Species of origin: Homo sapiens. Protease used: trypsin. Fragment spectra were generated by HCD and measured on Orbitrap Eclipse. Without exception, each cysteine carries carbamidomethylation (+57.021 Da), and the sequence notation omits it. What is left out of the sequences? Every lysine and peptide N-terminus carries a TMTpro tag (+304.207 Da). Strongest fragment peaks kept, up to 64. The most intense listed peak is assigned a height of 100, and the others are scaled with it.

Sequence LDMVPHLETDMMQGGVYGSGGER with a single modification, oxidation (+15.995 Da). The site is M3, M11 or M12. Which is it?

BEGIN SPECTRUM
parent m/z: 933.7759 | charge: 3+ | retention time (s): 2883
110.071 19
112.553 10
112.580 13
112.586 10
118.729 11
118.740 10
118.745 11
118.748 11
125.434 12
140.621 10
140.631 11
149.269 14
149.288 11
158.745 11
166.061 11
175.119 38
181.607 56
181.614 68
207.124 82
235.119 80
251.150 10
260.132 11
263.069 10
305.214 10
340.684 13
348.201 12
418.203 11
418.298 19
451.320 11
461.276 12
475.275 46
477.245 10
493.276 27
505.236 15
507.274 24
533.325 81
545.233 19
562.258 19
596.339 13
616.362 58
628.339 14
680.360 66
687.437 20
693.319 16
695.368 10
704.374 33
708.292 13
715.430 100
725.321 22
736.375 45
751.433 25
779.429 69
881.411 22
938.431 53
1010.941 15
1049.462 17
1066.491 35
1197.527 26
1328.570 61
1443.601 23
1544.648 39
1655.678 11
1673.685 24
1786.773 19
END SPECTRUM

The residue carrying it is M3: LDM[Oxidation]VPHLETDMMQGGVYGSGGER. ion(s): b3 at 680.360, b4 at 779.429 and y13 at 1328.570 | fits: M3 | does not fit: M11. A fit to b3 at 680.360, b4 at 779.429 and y13 at 1328.570 is obtained with M3 and not with M12.

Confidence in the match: 0.99
Explained peaks: 110.071 imm(H) | 175.119 y1 | 207.124 internal PH-CO | 235.119 internal PH | 251.150 internal HL | 263.069 internal DM[Oxidation] | 305.214 cleaved tag | 348.201 internal PHL | 418.203 y4 | 418.298 b1 | 477.245 internal PHLE | 505.236 y5 | 507.274 b6^2 | 533.325 b2 | 545.233 y6-NH3 | 562.258 y6 | 616.362 b3-CH4SO | 628.339 b8^2 | 680.360 b3 | 693.319 internal PHLETD | 708.292 y7-NH3 | 715.430 b4-CH4SO | 725.321 y7 | 736.375 b10^2 | 751.433 a4 | 779.429 b4 | 881.411 y9 | 938.431 y10 | 1010.941 y19^2 | 1049.462 y11-NH3 | 1066.491 y11 | 1197.527 y12 | 1328.570 y13 | 1443.601 y14 | 1544.648 y15 | 1655.678 y16-H2O | 1673.685 y16 | 1786.773 y17